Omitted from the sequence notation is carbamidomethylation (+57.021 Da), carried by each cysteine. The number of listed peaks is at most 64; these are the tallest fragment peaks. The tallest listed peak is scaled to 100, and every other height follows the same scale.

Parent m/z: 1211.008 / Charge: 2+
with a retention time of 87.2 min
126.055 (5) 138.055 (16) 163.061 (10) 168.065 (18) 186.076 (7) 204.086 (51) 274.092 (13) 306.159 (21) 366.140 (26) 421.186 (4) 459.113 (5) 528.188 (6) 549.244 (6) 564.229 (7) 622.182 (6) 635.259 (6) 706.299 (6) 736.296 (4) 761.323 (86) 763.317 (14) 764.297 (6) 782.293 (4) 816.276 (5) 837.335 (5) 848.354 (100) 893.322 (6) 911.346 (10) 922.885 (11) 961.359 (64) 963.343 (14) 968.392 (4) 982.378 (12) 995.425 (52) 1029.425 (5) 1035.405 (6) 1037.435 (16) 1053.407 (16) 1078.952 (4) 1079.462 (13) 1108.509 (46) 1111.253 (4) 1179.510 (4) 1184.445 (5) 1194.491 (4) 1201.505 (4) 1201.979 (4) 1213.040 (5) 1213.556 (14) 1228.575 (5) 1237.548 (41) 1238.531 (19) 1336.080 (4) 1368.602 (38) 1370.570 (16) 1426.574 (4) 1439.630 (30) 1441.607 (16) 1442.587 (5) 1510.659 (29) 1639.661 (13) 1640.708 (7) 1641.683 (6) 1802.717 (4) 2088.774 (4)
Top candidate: MDTPSSYEAAMELFSPDQDMR (0.99)
Modified residues: none | Molecular formula: C101H153N25O38S3 | Calculated mass: 2419.9970 Da | Bonds covered: 13 of 20 | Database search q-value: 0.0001 | Protein match: Uteroglobin (SCGB1A1, P11684) | Position in protein: 36-56 | Order taken from the database: M1-T3, P4-Y7, P16-D17, M20-R21
Fragment matches:
| m/z | ion |
|---|---|
| 306.159 | y2+ |
| 421.186 | y3+ |
| 549.244 | y4+ |
| 761.323 | y6+ |
| 848.354 | y7+ |
| 995.425 | y8+ |
| 1108.509 | y9+ |
| 1237.548 | y10+ |
| 1368.602 | y11+ |
| 1439.630 | y12+ |
| 1510.659 | y13+ |
| 1037.435 | y18++ |
| 782.293 | b7+ |
| 911.346 | b8+ |
| 982.378 | b9+ |
| 1053.407 | b10+ |
| 1184.445 | b11+ |
| 1426.574 | b13+ |
| 1078.952 | y19-H2O++ |
| 1079.462 | y19-NH3++ |
| 764.297 | b7-H2O+ |
| 893.322 | b8-H2O+ |
| 1035.405 | b10-H2O+ |
| 1201.979 | prec-H2O++ |
| 564.229 | internal-PSSYE |

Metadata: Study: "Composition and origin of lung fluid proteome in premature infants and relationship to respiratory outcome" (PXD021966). Sample species: Homo sapiens. The sample: material: tracheal aspirate; clinical group: intubated premature infant with lung injury. Peptides were generated by digestion with trypsin. Precursors were fragmented using HCD; instrument: Q Exactive.